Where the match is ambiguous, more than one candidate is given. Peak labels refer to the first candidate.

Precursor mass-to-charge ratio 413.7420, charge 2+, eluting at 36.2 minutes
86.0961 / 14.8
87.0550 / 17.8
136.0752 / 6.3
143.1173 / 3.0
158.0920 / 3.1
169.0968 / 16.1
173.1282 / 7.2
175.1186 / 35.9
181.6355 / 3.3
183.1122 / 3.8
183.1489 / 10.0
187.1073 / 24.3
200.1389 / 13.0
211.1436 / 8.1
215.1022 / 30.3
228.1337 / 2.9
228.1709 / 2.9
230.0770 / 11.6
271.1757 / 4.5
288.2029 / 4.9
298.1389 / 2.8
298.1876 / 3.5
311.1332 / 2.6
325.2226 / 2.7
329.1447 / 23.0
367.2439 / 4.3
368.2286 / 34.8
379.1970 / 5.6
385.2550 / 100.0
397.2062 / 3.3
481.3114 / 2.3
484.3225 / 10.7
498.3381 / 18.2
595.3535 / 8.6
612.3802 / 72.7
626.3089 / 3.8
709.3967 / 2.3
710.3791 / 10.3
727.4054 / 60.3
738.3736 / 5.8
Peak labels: {"385.2550": "y3+", "612.3802": "y5+", "727.4054": "y6+", "175.1186": "y1+", "368.2286": "y3-NH3+", "215.1022": "b2+", "187.1073": "a2+", "329.1447": "b3+", "498.3381": "y4+", "87.0550": "immonium N", "86.0961": "immonium L/I", "200.1389": "internal NI-CO", "230.0770": "internal DN", "710.3791": "y6-NH3+", "183.1489": "internal IP-CO", "595.3535": "y5-NH3+", "211.1436": "internal IP", "288.2029": "y2+", "271.1757": "y2-NH3+", "367.2439": "y3-H2O+", "158.0920": "y1-NH3+", "228.1337": "internal NI", "311.1332": "b3-H2O+", "709.3967": "y6-H2O+", "481.3114": "y4-NH3+"}
Possible identities:
#1 VDNIPIR, probability 90%
#2 VDNLPIR, probability 10%
The I/L forms fit the peaks equally well.
Elemental formula: C36H63N11O11
Calculated monoisotopic mass: 825.4709 Da
Intensity explained: 87%
Backbone bonds with an ion: 6 of 6
Neutral mass: 825.469 Da
Order not fixed by the main ion series: none

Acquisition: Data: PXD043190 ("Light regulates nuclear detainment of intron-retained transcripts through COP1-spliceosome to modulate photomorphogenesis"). This sample is of Arabidopsis thaliana origin. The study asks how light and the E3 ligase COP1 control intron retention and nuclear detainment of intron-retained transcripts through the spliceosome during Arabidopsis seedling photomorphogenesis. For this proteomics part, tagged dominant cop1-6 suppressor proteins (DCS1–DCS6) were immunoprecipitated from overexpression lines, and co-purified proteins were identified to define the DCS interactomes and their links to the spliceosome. Sample details: genotype: DCS2 overexpression (YFP tag); treatment: immunoprecipitation bait DCS2 (YFP tag). Proteins were subjected to digestion with trypsin. MS instrument: Orbitrap Fusion | fragmentation: HCD.